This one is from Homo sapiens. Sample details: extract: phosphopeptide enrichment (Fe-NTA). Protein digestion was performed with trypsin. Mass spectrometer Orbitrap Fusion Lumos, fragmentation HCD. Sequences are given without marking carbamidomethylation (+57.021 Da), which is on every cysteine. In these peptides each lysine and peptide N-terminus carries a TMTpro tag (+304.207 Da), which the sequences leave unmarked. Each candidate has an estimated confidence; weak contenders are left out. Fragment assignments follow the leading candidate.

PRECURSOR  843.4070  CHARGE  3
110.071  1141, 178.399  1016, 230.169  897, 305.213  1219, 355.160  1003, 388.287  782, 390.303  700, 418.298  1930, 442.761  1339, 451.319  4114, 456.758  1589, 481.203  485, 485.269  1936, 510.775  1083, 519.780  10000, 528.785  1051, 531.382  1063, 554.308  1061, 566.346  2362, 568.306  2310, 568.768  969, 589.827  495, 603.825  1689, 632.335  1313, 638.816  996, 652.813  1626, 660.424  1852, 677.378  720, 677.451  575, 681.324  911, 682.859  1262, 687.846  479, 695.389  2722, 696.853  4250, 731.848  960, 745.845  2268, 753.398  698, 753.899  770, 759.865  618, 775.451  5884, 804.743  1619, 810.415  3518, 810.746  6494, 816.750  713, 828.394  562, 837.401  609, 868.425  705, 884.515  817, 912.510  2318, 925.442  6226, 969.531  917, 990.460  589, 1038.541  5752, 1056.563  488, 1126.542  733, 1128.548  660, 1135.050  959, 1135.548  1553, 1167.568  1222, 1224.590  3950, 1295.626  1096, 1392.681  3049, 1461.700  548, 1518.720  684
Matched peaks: 110.071 -> immonium H, 305.213 -> tag ion, 355.160 -> internal-PAGE, 390.303 -> a1, 418.298 -> b1, 451.319 -> y1, 456.758 -> b5^2+, 485.269 -> b6^2+, 519.780 -> b7-H3PO4^2+, 531.382 -> b2, 566.346 -> y2, 568.306 -> b8-H3PO4^2+, 568.768 -> b7^2+, 603.825 -> b9-H3PO4^2+, 632.335 -> b10-H3PO4^2+, 652.813 -> b9^2+, 660.424 -> b3, 677.378 -> y3-H2O, 681.324 -> b10^2+, 695.389 -> y3, 745.845 -> b11^2+, 753.398 -> b12-H3PO4^2+, 753.899 -> b12-H3PO4^2+ isotope, 759.865 -> y12-H3PO4^2+, 775.451 -> b4, 810.415 -> y4, 810.746 -> parent-H3PO4^3+, 828.394 -> y13-H3PO4^2+, 837.401 -> parent-H2O^3+, 868.425 -> b14-H3PO4^2+, 884.515 -> a5, 912.510 -> b5, 925.442 -> y5, 969.531 -> b6, 990.460 -> b16-H3PO4^2+, 1167.568 -> y7, 1224.590 -> y8, 1295.626 -> y9, 1392.681 -> y10, 1461.700 -> y11-H3PO4, 1518.720 -> y12-H3PO4
Leading candidate: ILEDHGS(+79.97)PAGEIDDEDK
Probability: 99%
Next best: none
Elemental formula: C92[13C]14H169N22[15N]4O42P
Matched intensity: 74%
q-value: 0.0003
Organism: Homo sapiens
Precursor neutral mass: 2527.199 Da